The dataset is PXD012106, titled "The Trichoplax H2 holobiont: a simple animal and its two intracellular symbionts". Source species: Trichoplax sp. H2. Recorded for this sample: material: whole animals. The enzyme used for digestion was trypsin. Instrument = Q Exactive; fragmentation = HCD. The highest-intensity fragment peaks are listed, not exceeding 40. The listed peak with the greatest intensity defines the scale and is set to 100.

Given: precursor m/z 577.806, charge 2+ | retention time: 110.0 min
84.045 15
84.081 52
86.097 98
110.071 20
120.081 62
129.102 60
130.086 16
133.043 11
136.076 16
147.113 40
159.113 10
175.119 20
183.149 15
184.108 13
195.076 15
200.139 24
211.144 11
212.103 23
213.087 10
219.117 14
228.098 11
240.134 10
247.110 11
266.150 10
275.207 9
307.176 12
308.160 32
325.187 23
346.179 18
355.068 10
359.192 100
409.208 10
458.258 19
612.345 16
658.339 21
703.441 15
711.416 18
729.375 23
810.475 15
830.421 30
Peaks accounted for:
147.11: y_1
359.19: y_3
458.26: y_4
658.34: y_6
729.38: y_7
830.42: y_8
212.10: b_2
325.19: b_3
129.10: y_1-H2O
130.09: y_1-NH3
195.08: b_2-NH3
307.18: b_3-H2O
308.16: b_3-NH3
409.21: b_4-NH3
184.11: a_2
183.15: PL-CO internal
211.14: PL internal
213.09: PD internal
84.05: immonium E-H2O
84.08: immonium K-NH3
86.10: immonium L/I
What it could be:
#1 NPLTAAEVPDK	0.99
PTMs: none; Formula: C50H83N13O18; Calculated mass: 1153.5979 Da; Cleavages seen: 7 of 10; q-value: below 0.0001